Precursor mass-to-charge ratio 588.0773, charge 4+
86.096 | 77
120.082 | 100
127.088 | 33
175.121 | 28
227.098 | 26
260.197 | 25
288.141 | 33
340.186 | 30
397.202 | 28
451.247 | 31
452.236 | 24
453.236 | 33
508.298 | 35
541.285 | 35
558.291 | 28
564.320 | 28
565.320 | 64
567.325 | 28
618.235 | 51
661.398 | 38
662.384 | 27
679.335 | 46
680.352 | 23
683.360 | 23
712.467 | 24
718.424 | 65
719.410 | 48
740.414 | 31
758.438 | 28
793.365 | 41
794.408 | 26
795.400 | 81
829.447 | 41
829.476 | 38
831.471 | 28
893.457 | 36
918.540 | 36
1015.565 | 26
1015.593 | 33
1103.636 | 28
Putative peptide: KPAFNLSAFGTLSPSLGNSSILK (prob. 90%)
Molecular formula: C107H173N27O32; Monoisotopic mass: 2348.2740 Da; Precursor mass error: +2.6 ppm; Intensity explained: 40%; Bond coverage: 7 of 22; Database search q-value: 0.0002; Source protein: Nuclear pore complex protein Nup153 (NUP153, P49790); Protein positions: 228-250; Order not shown by the fragments: K1-S7, F9-S13, S15-L16, N18-I21, L22-K23
Peak identities:
* 260.197 = y2
* 661.398 = y6
* 718.424 = y7
* 918.540 = y9
* 1015.565 = y10
* 508.298 = y10^2
* 758.438 = b7
* 829.447 = b8
* 451.247 = y9-17^2
* 541.285 = b5-17
* 740.414 = b7-18
* 893.457 = b18-17^2
* 86.096 = imm L/I
* 120.082 = imm F

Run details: Material from Homo sapiens was analysed. Conditions of this sample: material: induced pluripotent stem cells; strain: 32R1-P32. enzyme=trypsin. The spectra were recorded on TripleTOF 5600.